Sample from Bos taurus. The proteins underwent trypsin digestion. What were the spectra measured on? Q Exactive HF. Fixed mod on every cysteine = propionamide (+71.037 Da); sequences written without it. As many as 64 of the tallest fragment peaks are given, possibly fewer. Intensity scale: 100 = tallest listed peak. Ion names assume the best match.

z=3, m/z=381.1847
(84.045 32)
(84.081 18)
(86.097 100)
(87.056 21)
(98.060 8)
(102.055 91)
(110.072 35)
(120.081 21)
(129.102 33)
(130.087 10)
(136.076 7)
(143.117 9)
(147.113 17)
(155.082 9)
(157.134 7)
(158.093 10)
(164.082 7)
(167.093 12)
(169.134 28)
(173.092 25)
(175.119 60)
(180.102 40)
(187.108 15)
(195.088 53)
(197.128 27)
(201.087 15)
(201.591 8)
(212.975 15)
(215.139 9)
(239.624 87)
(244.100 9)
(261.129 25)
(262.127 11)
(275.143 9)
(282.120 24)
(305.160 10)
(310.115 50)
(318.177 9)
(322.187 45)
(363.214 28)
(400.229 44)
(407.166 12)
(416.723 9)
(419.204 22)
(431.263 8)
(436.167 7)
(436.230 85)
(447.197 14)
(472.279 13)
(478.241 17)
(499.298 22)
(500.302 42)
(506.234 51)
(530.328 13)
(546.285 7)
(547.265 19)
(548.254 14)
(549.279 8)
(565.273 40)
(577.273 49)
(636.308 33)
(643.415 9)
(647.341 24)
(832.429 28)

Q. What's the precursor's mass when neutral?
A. 1140.532 Da, obtained as 3 × (m/z − 1.00728).

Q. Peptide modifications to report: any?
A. Yes. Modification(s): deamidation on N1.

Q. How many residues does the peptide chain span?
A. 10 residues long.

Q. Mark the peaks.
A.
  84.045 immonium E-H2O
  87.056 immonium N
  102.055 immonium E
  110.072 immonium H
  120.081 immonium F
  158.093 y1-NH3
  175.119 y1
  282.120 a3
  305.160 y2-NH3
  310.115 b3
  322.187 y2
  407.166 b4
  416.723 y7(2+)
  419.204 y3-NH3
  436.230 y3
  478.241 a5
  506.234 b5
  547.265 y4-H2O
  549.279 a6
  565.273 y4
  577.273 b6
  636.308 y5
  832.429 y7

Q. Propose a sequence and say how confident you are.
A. N(+0.98)GHPVAENFR
Estimated confidence: 95%

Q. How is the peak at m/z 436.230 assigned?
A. The identity of the m/z 436.230 peak is y3: the last 3 residues (NFR), charge 1+.

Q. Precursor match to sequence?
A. The deviation from the calculated m/z of 381.1844 is +0.9 ppm.